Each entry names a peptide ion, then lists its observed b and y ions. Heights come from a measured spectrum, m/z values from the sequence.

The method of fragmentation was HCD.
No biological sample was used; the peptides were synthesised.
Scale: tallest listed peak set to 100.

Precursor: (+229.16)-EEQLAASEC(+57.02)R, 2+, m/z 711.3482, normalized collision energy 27
175.119/17.0 "y1"
335.150/100.0 "y2"
359.213/21.0 "b1"
488.255/23.0 "b2"
551.224/9.0 "y4"
616.314/15.0 "b3"
622.261/10.0 "y5"
693.298/21.0 "y6"
729.398/19.0 "b4"
800.435/17.0 "b5"
806.383/10.0 "y7"
871.472/20.0 "b6"
934.441/10.0 "y8"
958.504/8.0 "b7"
1063.484/12.0 "y9"
1087.547/38.0 "b8"
1247.578/4.0 "b9"

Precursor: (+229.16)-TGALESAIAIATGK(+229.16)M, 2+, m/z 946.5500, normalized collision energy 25
331.218/19.0 "b1"
388.239/7.0 "b2"
459.276/21.0 "b3"
507.316/12.0 "y2"
564.338/30.0 "y3"
572.361/28.0 "b4"
665.385/34.0 "y4"
701.403/39.0 "b5"
736.422/63.0 "y5"
788.435/18.0 "b6"
849.507/33.0 "y6"
859.472/26.0 "b7"
872.024/100.0 "b14^2"
920.544/58.0 "y7"
972.556/47.0 "b8"
1033.628/25.0 "y8"
1043.593/26.0 "b9"
1104.665/10.0 "y9"
1156.677/30.0 "b10"
1191.697/22.0 "y10"
1227.715/11.0 "b11"
1320.740/7.0 "y11"
1328.762/6.0 "b12"

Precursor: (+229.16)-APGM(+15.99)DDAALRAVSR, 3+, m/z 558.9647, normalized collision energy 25
175.119/12.0 "y1"
262.151/2.0 "y2"
301.207/25.0 "b1"
351.224/1.0 "y6^2"
361.219/2.0 "y3"
386.743/2.0 "y7^2"
422.262/100.0 "y8^2"
432.257/6.0 "y4"
455.282/4.0 "b3"
479.775/43.0 "y9^2"

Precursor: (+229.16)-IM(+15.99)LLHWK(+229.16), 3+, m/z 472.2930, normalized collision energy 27
281.681/2.0 "y2^2"
343.254/3.0 "b1"
350.211/57.0 "y3^2"
376.276/48.0 "y1"
406.753/3.0 "y4^2"
427.262/39.0 "b5^2"
490.290/13.0 "b2"
520.302/7.0 "b6^2"
562.355/100.0 "y2"
603.374/33.0 "b3"
699.414/26.0 "y3"
716.458/41.0 "b4"
853.517/4.0 "b5"

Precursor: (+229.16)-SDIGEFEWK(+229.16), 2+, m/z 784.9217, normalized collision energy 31
317.202/15.0 "b1"
376.276/40.0 "y1"
432.229/100.0 "b2"
545.313/28.0 "b3"
562.355/59.0 "y2"
602.335/11.0 "b4"
691.398/18.0 "y3"
731.377/38.0 "b5"
838.466/38.0 "y4"
878.446/17.0 "b6"
967.509/12.0 "y5"
1007.488/56.0 "b7"
1024.530/54.0 "y6"
1137.614/56.0 "y7"
1193.568/22.0 "b8"
1252.641/19.0 "y8"

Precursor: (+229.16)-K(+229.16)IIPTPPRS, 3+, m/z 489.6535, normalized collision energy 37
106.050/2.0 "y1"
228.632/2.0 "y4^2"
262.151/1.0 "y2"
294.218/58.0 "b1^2"
327.682/2.0 "y6^2"
350.760/100.0 "b2^2"
359.204/4.0 "y3"
407.302/92.0 "b3^2"
455.828/3.0 "b4^2"
456.257/24.0 "y4"
506.352/45.0 "b5^2"
557.304/6.0 "y5"
587.428/9.0 "b1"
603.405/2.0 "b7^2"
654.357/66.0 "y6"
700.512/5.0 "b2"
767.441/7.0 "y7"
813.596/4.0 "b3"
880.525/6.0 "y8"
1011.697/1.0 "b5"

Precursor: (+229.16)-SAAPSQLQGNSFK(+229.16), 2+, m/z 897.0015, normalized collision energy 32
317.202/20.0 "b1"
376.276/29.0 "y1"
388.239/50.0 "b2"
459.276/100.0 "b3"
523.344/14.0 "y2"
556.329/3.0 "b4"
610.376/15.0 "y3"
643.361/8.0 "b5"
667.867/10.0 "y10^2"
703.385/4.0 "y11^2"
724.419/8.0 "y4"
771.420/20.0 "b6"
781.441/33.0 "y5"
884.504/15.0 "b7"
909.499/22.0 "y6"
1012.562/12.0 "b8"
1022.583/15.0 "y7"
1069.584/4.0 "b9"
1150.642/5.0 "y8"
1183.627/5.0 "b10"
1237.674/5.0 "y9"
1270.659/4.0 "b11"
1334.727/49.0 "y10"
1405.764/9.0 "y11"
1417.727/4.0 "b12"
1476.801/5.0 "y12"

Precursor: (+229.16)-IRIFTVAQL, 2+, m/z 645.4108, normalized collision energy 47
132.102/68.5 "y1"
260.160/9.3 "y2"
343.254/75.9 "b1"
380.258/29.6 "b4^2"
430.781/100.0 "b5^2"
480.316/64.8 "b6^2"
499.355/61.1 "b2"
515.834/24.1 "b7^2"
579.863/5.6 "b8^2"
612.439/13.0 "b3"
759.508/24.1 "b4"
860.556/59.3 "b5"
947.567/3.7 "y8"
959.624/33.3 "b6"
1030.661/9.3 "b7"